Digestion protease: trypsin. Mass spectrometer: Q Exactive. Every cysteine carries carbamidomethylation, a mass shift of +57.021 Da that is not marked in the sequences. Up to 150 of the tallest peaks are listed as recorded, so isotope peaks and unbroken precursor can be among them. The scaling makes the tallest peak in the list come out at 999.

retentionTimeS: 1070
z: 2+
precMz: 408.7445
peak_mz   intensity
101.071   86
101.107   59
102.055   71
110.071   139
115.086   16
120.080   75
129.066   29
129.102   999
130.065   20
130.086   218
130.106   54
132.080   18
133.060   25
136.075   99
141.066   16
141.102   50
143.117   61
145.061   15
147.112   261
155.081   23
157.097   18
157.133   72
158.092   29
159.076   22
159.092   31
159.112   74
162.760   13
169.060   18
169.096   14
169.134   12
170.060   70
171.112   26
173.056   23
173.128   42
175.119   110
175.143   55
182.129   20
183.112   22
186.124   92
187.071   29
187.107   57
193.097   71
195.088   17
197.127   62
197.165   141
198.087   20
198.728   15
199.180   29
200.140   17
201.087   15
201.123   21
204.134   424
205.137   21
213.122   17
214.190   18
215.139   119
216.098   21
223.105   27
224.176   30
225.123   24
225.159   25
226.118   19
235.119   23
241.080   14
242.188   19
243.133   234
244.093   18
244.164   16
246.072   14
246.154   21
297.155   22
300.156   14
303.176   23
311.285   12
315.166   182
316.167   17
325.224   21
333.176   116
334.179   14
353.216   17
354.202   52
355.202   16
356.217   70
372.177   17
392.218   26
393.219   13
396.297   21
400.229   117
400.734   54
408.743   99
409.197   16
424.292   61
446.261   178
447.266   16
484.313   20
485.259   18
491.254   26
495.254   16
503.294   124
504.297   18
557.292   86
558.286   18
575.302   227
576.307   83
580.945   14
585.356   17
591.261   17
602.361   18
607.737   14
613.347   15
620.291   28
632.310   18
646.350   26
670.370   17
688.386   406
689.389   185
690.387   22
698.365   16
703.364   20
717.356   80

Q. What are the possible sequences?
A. KLELEGK - 0.99

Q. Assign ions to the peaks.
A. 129.102 -> y1-H2O; 204.134 -> y2; 688.386 -> y6; 147.112 -> y1; 575.302 -> y5; 130.086 -> y1-NH3; 689.389 -> y6 M+1; 315.166 -> y3-H2O; 446.261 -> y4; 400.229 -> precursor-NH3(2+); 333.176 -> y3; 408.743 -> precursor(2+); 186.124 -> y2-H2O; 557.292 -> y5-H2O; 576.307 -> y5 M+1; 102.055 -> imm(E); 356.217 -> internal LEL; 101.107 -> a1; 187.107 -> y2-NH3; 130.106 -> y1-H2O M+1; 400.734 -> precursor-NH3(2+) M+1; 354.202 -> b3-NH3; 224.176 -> b2-H2O; 225.159 -> b2-NH3; 690.387 -> y6 M+2; 205.137 -> y2 M+1; 484.313 -> b4; 242.188 -> b2; 485.259 -> internal LELE; 214.190 -> a2; 670.370 -> b6; 372.177 -> internal ELE; 353.216 -> b3-H2O; 585.356 -> a5; 316.167 -> y3-H2O M+1; 355.202 -> b3-NH3 M+1; 447.266 -> y4 M+1; 613.347 -> b5; 334.179 -> y3 M+1; 300.156 -> internal LEG

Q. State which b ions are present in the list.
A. b2, b4, b5 and b6.